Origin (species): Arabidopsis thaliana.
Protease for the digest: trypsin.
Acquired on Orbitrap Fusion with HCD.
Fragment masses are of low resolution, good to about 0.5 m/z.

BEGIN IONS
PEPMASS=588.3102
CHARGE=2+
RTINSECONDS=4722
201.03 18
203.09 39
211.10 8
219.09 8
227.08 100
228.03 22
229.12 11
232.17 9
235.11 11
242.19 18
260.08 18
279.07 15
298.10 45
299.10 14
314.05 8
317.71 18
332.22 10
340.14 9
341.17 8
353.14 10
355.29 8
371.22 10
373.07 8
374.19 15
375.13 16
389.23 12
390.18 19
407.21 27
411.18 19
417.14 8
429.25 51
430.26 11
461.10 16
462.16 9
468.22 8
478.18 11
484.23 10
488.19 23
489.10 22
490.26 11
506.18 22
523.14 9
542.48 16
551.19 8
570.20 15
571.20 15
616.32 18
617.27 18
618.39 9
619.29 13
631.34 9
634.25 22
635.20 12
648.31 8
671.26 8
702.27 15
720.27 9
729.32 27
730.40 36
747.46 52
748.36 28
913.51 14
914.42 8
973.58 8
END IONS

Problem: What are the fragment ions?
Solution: 203.09 (y2+) | 332.22 (y3+) | 429.25 (y4+) | 260.08 (b2+) | 407.21 (b3+) | 506.18 (b4+) | 634.25 (b5+) | 747.46 (b6+) | 973.58 (b8+) | 314.05 (y3-H2O+) | 411.18 (y4-H2O+) | 389.23 (b3-H2O+) | 390.18 (b3-NH3+) | 488.19 (b4-H2O+) | 616.32 (b5-H2O+) | 617.27 (b5-NH3+) | 729.32 (b6-H2O+) | 730.40 (b6-NH3+) | 232.17 (a2+) | 478.18 (a4+) | 430.26 (y4+ isotope) | 618.39 (b5-NH3+ isotope) | 748.36 (b6+ isotope)

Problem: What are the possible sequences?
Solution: QMFVQLPEAL, almost certain, 99%

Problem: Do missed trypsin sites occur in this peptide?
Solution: No missed sites.

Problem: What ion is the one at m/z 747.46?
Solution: The signal at m/z 747.46 is annotated b6+: the first 6 residues (QMFVQL), charge 1+.

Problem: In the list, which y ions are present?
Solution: y2, y3 and y4.